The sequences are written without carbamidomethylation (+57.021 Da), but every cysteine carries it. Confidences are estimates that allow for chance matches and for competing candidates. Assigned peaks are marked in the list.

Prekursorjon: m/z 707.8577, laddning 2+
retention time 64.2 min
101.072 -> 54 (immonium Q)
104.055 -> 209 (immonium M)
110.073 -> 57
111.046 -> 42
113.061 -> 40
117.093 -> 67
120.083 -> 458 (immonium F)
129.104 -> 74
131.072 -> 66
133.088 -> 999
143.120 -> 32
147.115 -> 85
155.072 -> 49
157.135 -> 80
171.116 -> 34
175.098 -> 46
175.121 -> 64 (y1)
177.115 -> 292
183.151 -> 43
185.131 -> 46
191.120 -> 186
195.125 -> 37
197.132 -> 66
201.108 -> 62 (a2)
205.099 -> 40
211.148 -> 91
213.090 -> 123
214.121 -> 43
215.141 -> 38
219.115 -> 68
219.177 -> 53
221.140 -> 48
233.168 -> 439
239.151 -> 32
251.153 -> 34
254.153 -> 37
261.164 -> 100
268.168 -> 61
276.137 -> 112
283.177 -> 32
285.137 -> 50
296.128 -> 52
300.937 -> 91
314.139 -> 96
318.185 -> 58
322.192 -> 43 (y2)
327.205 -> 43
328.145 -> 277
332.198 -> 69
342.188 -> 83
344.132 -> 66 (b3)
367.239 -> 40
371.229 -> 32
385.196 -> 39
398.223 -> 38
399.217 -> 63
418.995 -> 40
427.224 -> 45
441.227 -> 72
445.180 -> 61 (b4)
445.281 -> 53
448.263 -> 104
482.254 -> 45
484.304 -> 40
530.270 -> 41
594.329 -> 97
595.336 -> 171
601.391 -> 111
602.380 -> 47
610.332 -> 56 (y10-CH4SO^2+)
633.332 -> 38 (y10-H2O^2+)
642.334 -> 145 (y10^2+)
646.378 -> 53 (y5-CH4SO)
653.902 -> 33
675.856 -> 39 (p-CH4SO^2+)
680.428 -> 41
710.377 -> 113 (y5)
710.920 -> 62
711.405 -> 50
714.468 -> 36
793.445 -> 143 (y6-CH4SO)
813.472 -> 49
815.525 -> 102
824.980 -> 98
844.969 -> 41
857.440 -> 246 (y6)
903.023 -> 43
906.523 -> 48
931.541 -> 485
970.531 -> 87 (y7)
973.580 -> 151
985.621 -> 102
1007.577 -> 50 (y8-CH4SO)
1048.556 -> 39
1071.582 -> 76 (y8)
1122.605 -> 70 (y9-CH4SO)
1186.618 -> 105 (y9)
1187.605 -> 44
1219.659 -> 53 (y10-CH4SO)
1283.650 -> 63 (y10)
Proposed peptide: MPDTLFQM(+15.99)LFR, probability 99%
Elemental formula: C64H99N15O17S2 | Theoretical neutral mass: 1413.6785 Da | Share of listed intensity explained: 25% | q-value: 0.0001

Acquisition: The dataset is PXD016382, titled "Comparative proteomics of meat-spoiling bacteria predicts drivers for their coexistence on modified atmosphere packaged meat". Experimental condition: material: bacterial cells; medium: meat simulation medium; time: exponential growth phase. The peptides result from digestion with trypsin. Note that the data were acquired on Q Exactive HF-X with HCD fragmentation.